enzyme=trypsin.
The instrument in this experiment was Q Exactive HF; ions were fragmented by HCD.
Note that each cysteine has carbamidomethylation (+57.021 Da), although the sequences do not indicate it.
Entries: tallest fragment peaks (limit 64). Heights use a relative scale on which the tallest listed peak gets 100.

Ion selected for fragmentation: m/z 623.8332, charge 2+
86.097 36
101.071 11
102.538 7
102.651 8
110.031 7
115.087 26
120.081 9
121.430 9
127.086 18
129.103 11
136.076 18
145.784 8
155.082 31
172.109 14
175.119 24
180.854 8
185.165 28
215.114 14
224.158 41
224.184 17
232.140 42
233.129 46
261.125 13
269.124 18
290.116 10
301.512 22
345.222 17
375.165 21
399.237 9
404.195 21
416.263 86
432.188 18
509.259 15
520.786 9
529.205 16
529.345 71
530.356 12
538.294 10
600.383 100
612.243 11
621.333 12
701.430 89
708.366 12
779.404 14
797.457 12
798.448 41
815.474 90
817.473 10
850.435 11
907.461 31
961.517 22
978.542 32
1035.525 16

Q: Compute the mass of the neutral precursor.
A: 1245.652 Da, obtained as 2 × (m/z − 1.00728).

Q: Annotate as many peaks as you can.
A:
86.097 immonium L/I
127.086 internal GP-CO
136.076 immonium Y
155.082 internal GP
175.119 y1
215.114 y2-NH3
232.140 y2
233.129 internal PY-CO
261.125 internal PY
269.124 b4
345.222 y3
375.165 internal PYN
399.237 y4-NH3
404.195 a5
416.263 y4
432.188 b5
529.205 b6-NH3
529.345 y5
538.294 y10²⁺
600.383 y6
701.430 y7
797.457 y8-H2O
798.448 y8-NH3
815.474 y8
961.517 y9-NH3
978.542 y9

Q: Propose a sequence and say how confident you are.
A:
1) GGGPYNTAIALGR (prob. 99%)
Likely interfering peptide: VIQGAASGEFLR [z=2] - y5 621.333, y6 708.366, y7 779.404, y9 907.461, y10 1035.525